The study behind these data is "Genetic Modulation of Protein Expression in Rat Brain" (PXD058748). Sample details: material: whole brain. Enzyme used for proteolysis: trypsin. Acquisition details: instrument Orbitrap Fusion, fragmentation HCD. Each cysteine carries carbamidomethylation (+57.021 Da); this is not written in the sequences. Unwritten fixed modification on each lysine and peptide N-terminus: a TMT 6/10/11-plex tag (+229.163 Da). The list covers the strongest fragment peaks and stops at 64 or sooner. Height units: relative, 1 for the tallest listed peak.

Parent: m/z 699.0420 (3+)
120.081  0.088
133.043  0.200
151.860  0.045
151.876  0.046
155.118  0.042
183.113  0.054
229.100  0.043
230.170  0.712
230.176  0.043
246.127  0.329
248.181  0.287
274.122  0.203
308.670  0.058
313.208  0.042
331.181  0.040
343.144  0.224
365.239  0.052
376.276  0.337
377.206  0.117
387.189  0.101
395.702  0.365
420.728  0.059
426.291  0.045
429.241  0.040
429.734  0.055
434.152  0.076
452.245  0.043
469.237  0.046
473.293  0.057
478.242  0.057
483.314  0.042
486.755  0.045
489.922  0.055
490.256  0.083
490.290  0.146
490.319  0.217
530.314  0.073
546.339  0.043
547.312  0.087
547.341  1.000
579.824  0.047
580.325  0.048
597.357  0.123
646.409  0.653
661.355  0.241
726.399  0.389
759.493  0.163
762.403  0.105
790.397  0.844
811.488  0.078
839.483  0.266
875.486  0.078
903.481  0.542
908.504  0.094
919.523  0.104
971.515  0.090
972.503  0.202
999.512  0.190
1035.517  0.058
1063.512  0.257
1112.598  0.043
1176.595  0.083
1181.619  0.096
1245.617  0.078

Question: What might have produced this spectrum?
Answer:
1) M[Oxidation]LGNEICLCIVGNK (0.99)

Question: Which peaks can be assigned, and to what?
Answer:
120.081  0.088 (?)
133.043  0.200 (Imm-C(cam))
151.860  0.045 (?)
151.876  0.046 (?)
155.118  0.042 (?)
183.113  0.054 (?)
229.100  0.043 (?)
230.170  0.712 (whole tag)
230.176  0.043 (?)
246.127  0.329 (internal IC-CO)
248.181  0.287 (?)
274.122  0.203 (internal IC)
308.670  0.058 (?)
313.208  0.042 (?)
331.181  0.040 (?)
343.144  0.224 (?)
365.239  0.052 (?)
376.276  0.337 (y1)
377.206  0.117 (b1)
387.189  0.101 (?)
395.702  0.365 (?)
420.728  0.059 (?)
426.291  0.045 (b2-CH4SO)
429.241  0.040 (?)
429.734  0.055 (?)
434.152  0.076 (internal CLC)
452.245  0.043 (?)
469.237  0.046 (?)
473.293  0.057 (y2-NH3)
478.242  0.057 (?)
483.314  0.042 (b3-CH4SO)
486.755  0.045 (?)
489.922  0.055 (?)
490.256  0.083 (?)
490.290  0.146 (b2)
490.319  0.217 (y2)
530.314  0.073 (y3-NH3)
546.339  0.043 (?)
547.312  0.087 (b3)
547.341  1.000 (y3)
579.824  0.047 (?)
580.325  0.048 (?)
597.357  0.123 (b4-CH4SO)
646.409  0.653 (y4)
661.355  0.241 (b4)
726.399  0.389 (b5-CH4SO)
759.493  0.163 (y5)
762.403  0.105 (a5)
790.397  0.844 (b5)
811.488  0.078 (?)
839.483  0.266 (b6-CH4SO)
875.486  0.078 (a6)
903.481  0.542 (b6)
908.504  0.094 (?)
919.523  0.104 (y6)
971.515  0.090 (?)
972.503  0.202 (?)
999.512  0.190 (b7-CH4SO)
1035.517  0.058 (a7)
1063.512  0.257 (b7)
1112.598  0.043 (b8-CH4SO)
1176.595  0.083 (b8)
1181.619  0.096 (?)
1245.617  0.078 (?)

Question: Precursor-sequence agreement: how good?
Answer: The mass error is 0.0 ppm, as the calculated m/z is 699.0420.